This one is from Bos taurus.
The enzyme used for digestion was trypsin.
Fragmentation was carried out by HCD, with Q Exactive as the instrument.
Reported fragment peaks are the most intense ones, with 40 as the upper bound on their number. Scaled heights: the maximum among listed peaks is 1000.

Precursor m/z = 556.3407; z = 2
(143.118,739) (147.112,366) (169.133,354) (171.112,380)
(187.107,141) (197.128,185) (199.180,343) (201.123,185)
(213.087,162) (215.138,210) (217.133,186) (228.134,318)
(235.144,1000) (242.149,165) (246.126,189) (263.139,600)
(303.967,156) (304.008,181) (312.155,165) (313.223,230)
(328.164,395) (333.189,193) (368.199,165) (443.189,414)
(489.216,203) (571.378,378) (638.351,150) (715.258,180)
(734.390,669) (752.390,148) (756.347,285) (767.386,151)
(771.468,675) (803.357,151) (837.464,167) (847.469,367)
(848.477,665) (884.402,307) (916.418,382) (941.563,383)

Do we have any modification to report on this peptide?
Modifications to report: none.

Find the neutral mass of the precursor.
1110.667 Da, from (m/z − 1.00728) × 2.

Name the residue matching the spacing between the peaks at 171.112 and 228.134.
Gap 57.022: glycine (G), residue mass 57.021.

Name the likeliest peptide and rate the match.
1) GLGIAEPTLLK | high, 99%

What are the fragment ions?
a2: 143.118
y1: 147.112
b2: 171.112
b3: 228.134
GIA internal: 242.149
y5: 571.378
b7: 638.351
y9: 941.563

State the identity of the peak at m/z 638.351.
The peak at m/z 638.351 is the ion b7, which here means the first 7 residues (GLGIAEP), charge 1+.

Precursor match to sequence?
The computed m/z is 556.3397; the error is therefore +1.8 ppm.